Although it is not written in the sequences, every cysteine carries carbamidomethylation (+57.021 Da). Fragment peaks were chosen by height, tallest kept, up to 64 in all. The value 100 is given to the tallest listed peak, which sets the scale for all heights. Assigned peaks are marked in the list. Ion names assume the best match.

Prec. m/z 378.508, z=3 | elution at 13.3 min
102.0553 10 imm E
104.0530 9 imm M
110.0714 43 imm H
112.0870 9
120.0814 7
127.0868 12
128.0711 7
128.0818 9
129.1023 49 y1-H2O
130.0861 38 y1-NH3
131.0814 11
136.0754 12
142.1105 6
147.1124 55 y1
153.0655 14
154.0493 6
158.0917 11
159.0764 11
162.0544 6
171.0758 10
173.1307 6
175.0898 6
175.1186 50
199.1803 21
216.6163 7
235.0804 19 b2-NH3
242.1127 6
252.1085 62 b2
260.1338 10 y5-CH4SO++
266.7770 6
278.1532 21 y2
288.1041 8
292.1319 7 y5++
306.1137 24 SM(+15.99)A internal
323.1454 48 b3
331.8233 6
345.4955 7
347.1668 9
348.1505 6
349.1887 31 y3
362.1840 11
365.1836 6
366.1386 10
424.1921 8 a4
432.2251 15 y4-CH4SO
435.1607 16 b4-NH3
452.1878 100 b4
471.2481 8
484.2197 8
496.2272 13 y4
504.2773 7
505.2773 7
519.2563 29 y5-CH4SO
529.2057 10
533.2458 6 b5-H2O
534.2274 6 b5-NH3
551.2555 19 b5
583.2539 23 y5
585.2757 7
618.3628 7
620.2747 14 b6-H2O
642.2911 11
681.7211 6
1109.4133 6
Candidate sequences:
1) NHAEVSM(+15.99)AMK: confident
Modified residues: oxidation on M7 | Molecular formula: C45H76N14O16S2 | Share of listed intensity explained: 65% | Bond coverage: 8 of 9 | Protein's organism: Marchantia polymorpha | Stretches of unproven order: N1-H2

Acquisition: The sample was prepared from Marchantia polymorpha. Sample conditions: run type: fraction series; material: thallus with rhizoids; pooled conditions: Tak-1, Tak-2, Mpfer-1, Mpmri-1; extract: strong cation exchange fractionation; fraction: SCX fraction 8. Proteins were proteolysed with trypsin. The fragmentation method was HCD, and the measurements were made on Q Exactive Plus.